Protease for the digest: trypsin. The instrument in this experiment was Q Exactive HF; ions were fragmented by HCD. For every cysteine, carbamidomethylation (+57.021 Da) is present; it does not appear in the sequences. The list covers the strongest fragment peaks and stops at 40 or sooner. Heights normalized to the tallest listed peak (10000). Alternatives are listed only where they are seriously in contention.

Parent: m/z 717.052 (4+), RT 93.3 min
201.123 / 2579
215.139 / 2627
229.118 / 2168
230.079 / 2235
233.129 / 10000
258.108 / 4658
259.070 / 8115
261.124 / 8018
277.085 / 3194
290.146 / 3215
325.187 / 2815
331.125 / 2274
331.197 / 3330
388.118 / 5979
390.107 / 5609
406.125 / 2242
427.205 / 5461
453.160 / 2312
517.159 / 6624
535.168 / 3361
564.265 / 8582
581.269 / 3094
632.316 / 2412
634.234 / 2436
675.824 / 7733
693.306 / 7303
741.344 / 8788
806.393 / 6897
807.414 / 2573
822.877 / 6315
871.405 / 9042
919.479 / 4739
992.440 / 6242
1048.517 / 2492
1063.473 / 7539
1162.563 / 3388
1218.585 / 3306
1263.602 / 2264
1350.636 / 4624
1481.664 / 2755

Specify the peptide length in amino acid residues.
Residues: 24.

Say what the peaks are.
{"y2 +DR": 290.15, "y3 +H": 427.21, "y4 +H": 564.27, "y5 +E": 693.31, "y6 +L": 806.39, "y7 +L": 919.48, "y8 +E": 1048.52, "y9 +N": 1162.56, "y10 +T": 1263.60, "y10++": 632.32, "y11 +S": 1350.64, "y11++": 675.82, "y12 +M": 1481.66, "y12++": 741.34, "y13++ +Y": 822.88, "y14++ +P": 871.41, "y14+++": 581.27, "b2 +EM(ox)": 277.09, "b3 +E": 406.13, "b4 +E": 535.17, "b5 +V": 634.23, "b2-H2O": 259.07, "b3-H2O": 388.12, "b4-H2O": 517.16, "EV-CO internal": 201.12, "EV internal": 229.12, "GGD internal": 230.08, "PY-CO internal": 233.13, "PY internal": 261.12, "GGDT internal": 331.13, "CGGD internal": 390.11}

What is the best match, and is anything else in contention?
EM(ox)EEVCGGDTPYMSTNELLEHHDR (prob. 0.99)